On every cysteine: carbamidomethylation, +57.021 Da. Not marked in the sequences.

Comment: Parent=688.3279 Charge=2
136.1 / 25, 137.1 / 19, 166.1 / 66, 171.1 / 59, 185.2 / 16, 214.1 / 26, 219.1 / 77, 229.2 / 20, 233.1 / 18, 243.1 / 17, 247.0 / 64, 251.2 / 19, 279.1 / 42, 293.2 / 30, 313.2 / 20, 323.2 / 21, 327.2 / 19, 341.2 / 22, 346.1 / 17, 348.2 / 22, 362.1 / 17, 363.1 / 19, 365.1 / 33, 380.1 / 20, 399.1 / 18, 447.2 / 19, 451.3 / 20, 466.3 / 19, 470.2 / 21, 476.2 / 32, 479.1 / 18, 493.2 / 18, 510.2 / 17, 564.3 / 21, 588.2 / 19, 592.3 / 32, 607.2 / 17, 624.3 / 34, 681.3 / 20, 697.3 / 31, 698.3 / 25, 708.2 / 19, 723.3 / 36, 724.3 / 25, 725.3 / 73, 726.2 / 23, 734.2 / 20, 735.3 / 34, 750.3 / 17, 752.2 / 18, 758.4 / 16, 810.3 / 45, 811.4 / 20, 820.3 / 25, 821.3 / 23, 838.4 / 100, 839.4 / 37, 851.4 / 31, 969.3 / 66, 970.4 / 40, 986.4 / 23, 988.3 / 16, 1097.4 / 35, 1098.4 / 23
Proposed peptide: DMVQNHLMQLF
Conf.: 99%
Modified residues: none
Formula: C60H94N16O17S2
Precursor mass error: -0.9 ppm
Intensity explained: 40%
Backbone bonds with an ion: 8 of 10
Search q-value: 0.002
From protein: Glucose-6-phosphate 1-dehydrogenase (zwf, Q118F3)
Taxon: Trichodesmium erythraeum
Neutral mass: 1374.641 Da
Cleavage: one end was not made by the enzyme
Stretches of unproven order: D1-M2, Q4-N5
Fragment annotation: 166.1 = y1 | 219.1 = a2 | 247.0 = b2 | 279.1 = y2 | 346.1 = b3 | 363.1 = b6(2+) | 588.2 = b5 | 708.2 = b6-NH3 | 725.3 = b6 | 726.2 = b6 13C | 820.3 = b7-H2O | 838.4 = b7 | 839.4 = b7 13C | 969.3 = b8 | 970.4 = b8 13C | 1097.4 = b9 | 1098.4 = b9 13C

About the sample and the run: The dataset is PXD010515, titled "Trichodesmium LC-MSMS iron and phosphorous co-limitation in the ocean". Source species: Trichodesmium erythraeum IMS101. Peptides were produced with trypsin as the protease. Instrument used: Orbitrap Fusion. Expect fragment mass errors of up to 0.5 m/z.